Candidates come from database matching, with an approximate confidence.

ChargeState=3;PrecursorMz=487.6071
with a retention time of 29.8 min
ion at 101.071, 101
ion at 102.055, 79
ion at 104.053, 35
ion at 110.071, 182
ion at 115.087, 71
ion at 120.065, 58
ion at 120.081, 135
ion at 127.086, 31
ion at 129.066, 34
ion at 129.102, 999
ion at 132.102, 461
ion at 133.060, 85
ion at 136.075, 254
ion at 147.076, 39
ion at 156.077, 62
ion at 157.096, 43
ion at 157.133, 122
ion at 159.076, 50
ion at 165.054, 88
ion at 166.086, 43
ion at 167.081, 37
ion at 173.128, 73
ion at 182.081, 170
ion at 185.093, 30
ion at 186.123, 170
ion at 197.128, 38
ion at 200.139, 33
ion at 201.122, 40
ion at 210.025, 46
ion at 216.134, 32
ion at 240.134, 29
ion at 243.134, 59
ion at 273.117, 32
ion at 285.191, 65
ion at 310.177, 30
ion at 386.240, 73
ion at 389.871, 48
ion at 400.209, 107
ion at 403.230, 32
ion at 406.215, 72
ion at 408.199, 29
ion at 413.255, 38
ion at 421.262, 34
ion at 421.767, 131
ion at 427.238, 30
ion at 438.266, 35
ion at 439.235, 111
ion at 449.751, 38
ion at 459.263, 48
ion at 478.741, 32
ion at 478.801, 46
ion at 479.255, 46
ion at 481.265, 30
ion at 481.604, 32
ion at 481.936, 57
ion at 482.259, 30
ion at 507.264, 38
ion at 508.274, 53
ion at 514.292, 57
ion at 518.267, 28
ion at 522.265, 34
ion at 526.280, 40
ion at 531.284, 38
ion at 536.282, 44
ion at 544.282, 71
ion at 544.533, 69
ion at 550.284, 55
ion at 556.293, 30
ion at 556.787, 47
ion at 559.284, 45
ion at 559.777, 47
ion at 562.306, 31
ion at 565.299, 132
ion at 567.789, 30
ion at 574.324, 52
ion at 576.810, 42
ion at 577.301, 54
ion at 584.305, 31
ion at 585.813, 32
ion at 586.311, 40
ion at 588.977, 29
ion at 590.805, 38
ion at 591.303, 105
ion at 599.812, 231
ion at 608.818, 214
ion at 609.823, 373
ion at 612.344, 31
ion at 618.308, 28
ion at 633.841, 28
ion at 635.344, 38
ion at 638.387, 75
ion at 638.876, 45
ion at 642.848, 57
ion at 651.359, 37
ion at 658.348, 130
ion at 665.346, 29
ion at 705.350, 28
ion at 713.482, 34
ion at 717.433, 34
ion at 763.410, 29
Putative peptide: VGKTGAGKSATGNSIL
ID confidence: 0.80
Close rivals: VGKTGTGKSAAGNSIL, probability 0.15
The evidence is split between these peptides.
Observed mass: 1459.799 Da
Peaks accounted for (first sequence): 132.102 = y1 | 157.096 = b2 | 285.191 = b3 | 386.240 = b4 | 514.292 = b6 | 508.274 = b12++ | 565.299 = b13++ | 608.818 = b14++ | 586.311 = y6-H2O | 658.348 = y7-NH3 | 556.293 = b13-H2O++ | 556.787 = b13-NH3++ | 599.812 = b14-H2O++ | 129.102 = a2 | 481.604 = parent-H2O+++ | 481.936 = parent-NH3+++ | 273.117 = int TGN

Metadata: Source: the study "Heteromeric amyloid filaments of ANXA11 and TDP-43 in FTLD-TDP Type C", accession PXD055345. The sample was prepared from Homo sapiens. The sample: material: prefrontal cortex, sarkosyl-insoluble filament extract; clinical group: FTLD-TDP type C; extract: sarkosyl-insoluble, chymotrypsin digest; fraction: 3. Enzymatic digestion was performed using chymotrypsin. The peptide ions were fragmented by HCD; the mass spectrometer was Q Exactive Plus.